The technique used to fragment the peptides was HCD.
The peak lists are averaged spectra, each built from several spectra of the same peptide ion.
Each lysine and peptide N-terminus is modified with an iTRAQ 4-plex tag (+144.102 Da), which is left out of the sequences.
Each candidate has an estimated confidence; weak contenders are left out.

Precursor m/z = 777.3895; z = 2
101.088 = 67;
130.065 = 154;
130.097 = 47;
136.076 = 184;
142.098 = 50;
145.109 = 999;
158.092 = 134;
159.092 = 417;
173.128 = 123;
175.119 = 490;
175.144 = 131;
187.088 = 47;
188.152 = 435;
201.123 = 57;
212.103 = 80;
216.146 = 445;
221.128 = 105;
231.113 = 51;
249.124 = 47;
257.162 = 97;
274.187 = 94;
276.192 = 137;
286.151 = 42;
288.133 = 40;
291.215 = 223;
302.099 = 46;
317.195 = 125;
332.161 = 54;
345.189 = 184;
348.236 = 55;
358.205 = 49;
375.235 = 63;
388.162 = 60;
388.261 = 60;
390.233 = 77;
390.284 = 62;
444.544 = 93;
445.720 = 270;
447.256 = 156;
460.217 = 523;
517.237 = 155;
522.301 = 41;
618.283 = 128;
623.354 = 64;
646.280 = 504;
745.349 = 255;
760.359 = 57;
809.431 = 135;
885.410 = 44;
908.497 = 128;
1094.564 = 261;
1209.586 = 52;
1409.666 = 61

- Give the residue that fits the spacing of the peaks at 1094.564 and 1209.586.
  Gap: 115.022 | Match: aspartate (D) | Residue mass: 115.027

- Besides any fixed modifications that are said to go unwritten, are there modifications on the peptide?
  No reportable modification.

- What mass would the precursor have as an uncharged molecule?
  The m/z less the proton mass (1.00728), all multiplied by 2, is 1552.764 Da.

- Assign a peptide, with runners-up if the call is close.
  AEDGEVWTFTVR
Estimated confidence: almost certain
Runners-up: none

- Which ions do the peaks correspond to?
  y(1) 175.119 | y(2) 274.187 | y(3) 375.235 | y(4) 522.301 | y(5) 623.354 | y(6) 809.431 | y(7) 908.497 | y(9) 1094.564 | y(10) 1209.586 | b(1) 216.146 | b(2) 345.189 | b(3) 460.217 | b(4) 517.237 | b(5) 646.280 | b(6) 745.349 | y(1)-NH3 158.092 | y(2)-NH3 257.162 | y(3)-NH3 358.205 | a(1) 188.152 | a(2) 317.195 | a(5) 618.283 | TV-CO internal 173.128 | TV internal 201.123 | TF-CO internal 221.128 | TF-H2O internal 231.113 | TF internal 249.124 | VW internal 286.151 | WT internal 288.133 | EDG internal 302.099 | imm(W) 159.092 | whole tag 145.109

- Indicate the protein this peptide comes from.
  Plastidial pyruvate kinase 1, chloroplastic (PKP1, Q9LIK0), residues 200 to 211.

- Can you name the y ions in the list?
  y1, y2, y3, y4, y5, y6, y7, y9 and y10.

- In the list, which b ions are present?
  b1, b2, b3, b4, b5 and b6.